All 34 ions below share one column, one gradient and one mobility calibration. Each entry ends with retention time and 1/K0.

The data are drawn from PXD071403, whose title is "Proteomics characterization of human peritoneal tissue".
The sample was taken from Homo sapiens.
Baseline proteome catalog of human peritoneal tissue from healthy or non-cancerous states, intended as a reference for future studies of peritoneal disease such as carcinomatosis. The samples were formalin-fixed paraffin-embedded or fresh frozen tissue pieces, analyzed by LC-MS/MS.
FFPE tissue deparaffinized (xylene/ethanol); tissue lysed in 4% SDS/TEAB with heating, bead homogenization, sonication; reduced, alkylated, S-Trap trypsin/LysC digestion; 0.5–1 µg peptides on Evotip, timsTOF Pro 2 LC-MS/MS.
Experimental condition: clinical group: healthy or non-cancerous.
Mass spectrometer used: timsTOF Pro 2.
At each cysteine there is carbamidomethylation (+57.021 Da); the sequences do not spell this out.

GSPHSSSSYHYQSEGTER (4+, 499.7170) RT 5.7 min; 1/K0 = 0.796
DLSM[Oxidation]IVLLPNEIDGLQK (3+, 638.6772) RT 36.8 min; 1/K0 = 0.862
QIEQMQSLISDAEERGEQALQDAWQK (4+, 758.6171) RT 40.2 min; 1/K0 = 0.939
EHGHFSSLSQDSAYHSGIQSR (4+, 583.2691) RT 10.3 min; 1/K0 = 0.888
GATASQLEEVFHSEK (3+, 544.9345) RT 21.3 min; 1/K0 = 0.806
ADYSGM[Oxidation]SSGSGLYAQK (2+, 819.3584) RT 11.0 min; 1/K0 = 1.009
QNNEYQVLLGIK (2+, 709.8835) RT 28.2 min; 1/K0 = 0.996
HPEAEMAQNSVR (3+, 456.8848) RT 6.6 min; 1/K0 = 0.772
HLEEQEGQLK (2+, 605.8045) RT 6.3 min; 1/K0 = 0.885
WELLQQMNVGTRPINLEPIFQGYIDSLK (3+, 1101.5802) RT 41.7 min; 1/K0 = 1.065
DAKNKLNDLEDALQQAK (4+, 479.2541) RT 24.1 min; 1/K0 = 0.773
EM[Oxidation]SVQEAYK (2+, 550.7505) RT 7.3 min; 1/K0 = 0.892
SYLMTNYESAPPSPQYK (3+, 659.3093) RT 21.5 min; 1/K0 = 0.927
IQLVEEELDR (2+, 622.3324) RT 21.8 min; 1/K0 = 0.896
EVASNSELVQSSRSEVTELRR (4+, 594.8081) RT 16.9 min; 1/K0 = 0.869
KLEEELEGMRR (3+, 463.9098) RT 12.1 min; 1/K0 = 0.748
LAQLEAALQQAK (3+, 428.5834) RT 21.7 min; 1/K0 = 0.760
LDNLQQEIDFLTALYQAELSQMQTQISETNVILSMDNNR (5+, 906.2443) RT 42.0 min; 1/K0 = 1.051
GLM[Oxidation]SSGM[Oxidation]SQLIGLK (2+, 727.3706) RT 19.1 min; 1/K0 = 0.983
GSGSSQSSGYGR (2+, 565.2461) RT 3.9 min; 1/K0 = 0.828
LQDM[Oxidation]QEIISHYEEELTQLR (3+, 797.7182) RT 33.5 min; 1/K0 = 0.915
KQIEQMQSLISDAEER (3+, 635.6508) RT 23.3 min; 1/K0 = 0.846
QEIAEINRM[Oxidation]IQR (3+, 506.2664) RT 12.2 min; 1/K0 = 0.813
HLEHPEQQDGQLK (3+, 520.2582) RT 5.8 min; 1/K0 = 0.805
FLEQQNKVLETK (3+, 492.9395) RT 12.7 min; 1/K0 = 0.777
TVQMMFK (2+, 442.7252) RT 17.1 min; 1/K0 = 0.748
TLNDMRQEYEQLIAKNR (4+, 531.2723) RT 26.6 min; 1/K0 = 0.792
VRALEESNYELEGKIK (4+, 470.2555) RT 15.1 min; 1/K0 = 0.776
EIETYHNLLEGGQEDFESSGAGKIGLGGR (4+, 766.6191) RT 28.6 min; 1/K0 = 0.943
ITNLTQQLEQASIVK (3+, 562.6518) RT 28.1 min; 1/K0 = 0.797
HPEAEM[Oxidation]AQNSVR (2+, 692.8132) RT 5.0 min; 1/K0 = 0.926
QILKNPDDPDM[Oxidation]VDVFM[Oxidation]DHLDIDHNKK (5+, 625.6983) RT 21.2 min; 1/K0 = 0.888
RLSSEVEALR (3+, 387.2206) RT 11.7 min; 1/K0 = 0.713
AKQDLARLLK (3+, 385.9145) RT 11.8 min; 1/K0 = 0.710